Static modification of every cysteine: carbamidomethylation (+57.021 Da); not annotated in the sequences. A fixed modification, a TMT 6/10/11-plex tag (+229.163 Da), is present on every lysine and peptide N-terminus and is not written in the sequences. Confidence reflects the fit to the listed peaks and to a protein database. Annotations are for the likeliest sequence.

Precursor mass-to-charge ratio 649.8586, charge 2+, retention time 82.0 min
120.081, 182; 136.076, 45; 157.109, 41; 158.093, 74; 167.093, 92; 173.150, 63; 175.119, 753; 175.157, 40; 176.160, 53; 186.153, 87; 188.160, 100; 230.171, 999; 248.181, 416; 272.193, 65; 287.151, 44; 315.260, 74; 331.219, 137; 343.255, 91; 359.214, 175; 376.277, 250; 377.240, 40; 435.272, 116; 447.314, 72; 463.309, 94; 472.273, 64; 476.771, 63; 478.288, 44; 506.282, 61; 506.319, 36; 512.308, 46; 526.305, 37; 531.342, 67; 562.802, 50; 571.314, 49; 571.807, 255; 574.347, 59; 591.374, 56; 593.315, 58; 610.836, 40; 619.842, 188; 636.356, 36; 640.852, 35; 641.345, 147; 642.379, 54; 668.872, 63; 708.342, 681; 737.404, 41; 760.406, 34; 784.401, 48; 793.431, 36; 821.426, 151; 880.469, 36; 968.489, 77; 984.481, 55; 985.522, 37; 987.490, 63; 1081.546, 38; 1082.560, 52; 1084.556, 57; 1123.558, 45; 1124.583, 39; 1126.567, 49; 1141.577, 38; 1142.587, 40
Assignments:
- intact tag, 230.17
- y1, 175.12
- b4, 708.34
- immonium F, 120.08
- b1, 359.21
- b5, 821.43
- precursor-NH3^2, 641.35
- y2, 331.22
- b6, 968.49
- y1-NH3, 158.09
- b2, 506.28
- y4-NH3, 574.35
- b3, 593.32
- y4, 591.37
- b7^2, 562.80
- y3, 478.29
- y1-H2O, 157.11
- y6, 793.43
- precursor-H2O^2, 640.85
Peptide candidates: {"EFSDIFRR": "99%"}
Modified residues: only the fixed ones
Elemental formula: C56[13C]4H92N15[15N]O16
Mass error: +3.4 ppm
Bond coverage: 7 of 7
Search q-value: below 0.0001
Source protein: Vesicle-fusing ATPase (Nsf, P46460)
Protein's organism: Mus musculus
Stretches of unproven order: none

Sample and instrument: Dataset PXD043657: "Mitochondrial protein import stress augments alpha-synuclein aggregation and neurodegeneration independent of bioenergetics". The biological source of the sample is Mus musculus. Conditions of this sample: material: spinal cord, Triton X-100 insoluble fraction; extract: 0.5% Triton X-100 insoluble fraction. Enzymatic digestion was performed using trypsin. Instrument used: Orbitrap Fusion Lumos.